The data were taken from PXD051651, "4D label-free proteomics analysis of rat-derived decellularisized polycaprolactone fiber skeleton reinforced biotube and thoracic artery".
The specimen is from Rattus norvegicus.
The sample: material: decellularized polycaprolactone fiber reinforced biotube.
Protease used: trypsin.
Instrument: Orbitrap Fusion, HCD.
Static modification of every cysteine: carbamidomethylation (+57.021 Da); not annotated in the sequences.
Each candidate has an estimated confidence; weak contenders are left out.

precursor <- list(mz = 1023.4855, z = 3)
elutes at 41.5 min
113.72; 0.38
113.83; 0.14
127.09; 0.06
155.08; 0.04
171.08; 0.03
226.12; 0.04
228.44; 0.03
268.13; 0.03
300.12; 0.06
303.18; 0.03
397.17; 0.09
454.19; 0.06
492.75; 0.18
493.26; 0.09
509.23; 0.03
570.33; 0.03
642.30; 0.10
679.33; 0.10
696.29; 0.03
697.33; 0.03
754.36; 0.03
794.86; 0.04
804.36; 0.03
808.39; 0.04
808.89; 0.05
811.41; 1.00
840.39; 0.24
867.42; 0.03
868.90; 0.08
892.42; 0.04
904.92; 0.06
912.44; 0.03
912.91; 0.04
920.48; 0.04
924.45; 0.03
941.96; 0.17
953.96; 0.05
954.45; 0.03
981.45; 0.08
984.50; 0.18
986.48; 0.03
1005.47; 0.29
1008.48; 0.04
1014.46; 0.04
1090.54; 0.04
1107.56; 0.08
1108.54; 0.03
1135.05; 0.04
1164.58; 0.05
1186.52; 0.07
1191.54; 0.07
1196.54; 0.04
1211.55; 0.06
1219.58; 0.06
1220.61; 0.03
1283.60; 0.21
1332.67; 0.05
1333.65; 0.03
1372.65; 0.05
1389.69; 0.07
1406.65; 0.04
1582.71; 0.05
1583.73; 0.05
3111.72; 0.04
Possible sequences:
#1 GPQGLQGQQGGVGPAGPP(+15.99)GEP(+15.99)GEP(+15.99)GPM(+15.99)GPIGAR [very low]
#2 GPQGLQGQQGGVGPAGPP(+15.99)GEP(+15.99)GEP(+15.99)GP(+15.99)MGPIGAR [very low]
Measured neutral mass: 3067.435 Da
What each peak is for the leading candidate: a_2 = 127.09, b_2 = 155.08, internal GPA = 226.12, internal GPP(+15.99) = 268.13, internal P(+15.99)GE = 300.12, y_3 = 303.18, internal PP(+15.99)GE = 397.17, y_10 2+ = 492.75, y_6 = 570.33, y_13 2+ = 642.30, y_17-CH4SO 2+ = 808.39, y_17-CH4SO 2+ 13C = 808.89, y_17 2+ = 840.39, y_18 2+ = 868.90, y_21 2+ = 981.45, y_10 = 984.50, b_11 = 1008.48, b_12-NH3 = 1090.54, b_12 = 1107.56, b_13 = 1164.58, y_13 = 1283.60, b_15 = 1332.67, b_16-NH3 = 1372.65, b_16 = 1389.69, y_16 = 1582.71